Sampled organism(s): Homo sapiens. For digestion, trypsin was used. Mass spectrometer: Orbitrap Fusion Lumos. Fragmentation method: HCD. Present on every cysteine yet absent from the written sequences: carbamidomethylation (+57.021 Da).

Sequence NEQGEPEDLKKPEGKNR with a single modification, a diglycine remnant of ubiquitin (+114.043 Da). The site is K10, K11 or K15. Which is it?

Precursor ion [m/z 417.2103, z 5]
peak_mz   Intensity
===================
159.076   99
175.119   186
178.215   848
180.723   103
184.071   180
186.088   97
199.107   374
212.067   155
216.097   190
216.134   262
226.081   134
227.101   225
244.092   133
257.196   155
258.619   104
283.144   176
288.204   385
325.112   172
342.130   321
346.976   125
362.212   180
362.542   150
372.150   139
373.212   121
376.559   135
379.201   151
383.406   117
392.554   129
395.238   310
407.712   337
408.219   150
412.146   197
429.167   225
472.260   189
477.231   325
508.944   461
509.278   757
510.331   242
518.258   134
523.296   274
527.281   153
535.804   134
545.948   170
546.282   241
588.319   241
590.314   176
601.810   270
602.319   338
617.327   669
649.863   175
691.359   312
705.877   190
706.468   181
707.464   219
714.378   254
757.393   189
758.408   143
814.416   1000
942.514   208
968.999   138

The answer is K15, corresponding to NEQGEPEDLKKPEGK[GG]NR. Ion(s) y6(2+) at 407.712, y4 at 588.319 and y6 at 814.416: match for K15, no match for K11. Looking at y6(2+) at 407.712, y4 at 588.319 and y6 at 814.416, the match is with K15, not with K10.

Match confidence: near certain, 99%
Annotated peaks: 175.119 [y1] | 588.319 [y4] | 814.416 [y6] | 407.712 [y6(2+)] | 942.514 [y7] | 535.804 [y8(2+)] | 395.238 [y9(3+)] | 649.863 [y10(2+)] | 714.378 [y11(2+)] | 508.944 [y12(3+)] | 244.092 [b2] | 372.150 [b3] | 429.167 [b4] | 705.877 [y11-NH3(2+)] | 226.081 [b2-H2O] | 412.146 [b4-NH3] | 216.097 [a2] | 342.130 [PED internal] | 509.278 [y12(3+)+i]